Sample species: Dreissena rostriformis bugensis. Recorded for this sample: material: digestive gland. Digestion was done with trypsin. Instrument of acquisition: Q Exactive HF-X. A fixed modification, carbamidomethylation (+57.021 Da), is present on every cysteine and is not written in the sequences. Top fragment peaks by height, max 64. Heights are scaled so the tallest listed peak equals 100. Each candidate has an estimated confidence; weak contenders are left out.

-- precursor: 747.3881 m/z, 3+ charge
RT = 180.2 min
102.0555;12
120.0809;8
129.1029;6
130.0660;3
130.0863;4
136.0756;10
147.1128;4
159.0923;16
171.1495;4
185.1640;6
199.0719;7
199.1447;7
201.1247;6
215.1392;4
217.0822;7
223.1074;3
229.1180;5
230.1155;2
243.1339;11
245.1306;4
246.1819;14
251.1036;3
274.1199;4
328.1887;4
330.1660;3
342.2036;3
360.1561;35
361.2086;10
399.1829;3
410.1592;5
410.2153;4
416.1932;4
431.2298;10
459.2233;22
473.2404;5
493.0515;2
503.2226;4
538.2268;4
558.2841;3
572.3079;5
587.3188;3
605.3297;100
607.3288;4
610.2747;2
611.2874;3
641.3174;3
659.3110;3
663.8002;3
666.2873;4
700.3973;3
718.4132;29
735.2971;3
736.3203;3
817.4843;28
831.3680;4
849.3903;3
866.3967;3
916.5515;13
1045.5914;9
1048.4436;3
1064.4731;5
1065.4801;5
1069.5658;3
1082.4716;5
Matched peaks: y1 +K at 147.1128, y2 +V at 246.1819, y3 +D at 361.2086, y5 +PF at 605.3297, y6 +I at 718.4132, y7 +V at 817.4843, y8 +V at 916.5515, y9 +E at 1045.5914, b2 +YS at 251.1036, b4 +WT at 538.2268, b5 +Q at 666.2873, b7 +SL at 866.3967, b9 +SE at 1082.4716, y1-H2O at 129.1029, y1-NH3 at 130.0863, y5-H2O at 587.3188, y6-H2O at 700.3973, b9-H2O at 1064.4731, a2 at 223.1074, int(VV-CO) at 171.1495, int(SE-H2O) at 199.0719, int(VV) at 199.1447, int(SL) at 201.1247, int(EL-CO) at 215.1392, int(SE) at 217.0822, int(EV) at 229.1180, int(TQ) at 230.1155, int(EL) at 243.1339, int(PF) at 245.1306, int(SW) at 274.1199, int(EVV) at 328.1887, int(LSE) at 330.1660, int(LEV) at 342.2036, int(PFD) at 360.1561, int(WTQ) at 416.1932, int(PFDV) at 459.2233, int(IPFD) at 473.2404, int(SWTQ) at 503.2226, immonium E at 102.0555, immonium F at 120.0809, immonium Y at 136.0756, immonium W at 159.0923, b9-H2O 13C at 1065.4801
Ranking:
#1 YSWTQSLSELEVVIPFDVK (99%)
Modified residues: none
Matched intensity: 85%
Bond coverage: 13 of 18
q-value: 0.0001
Observed mass: 2239.142 Da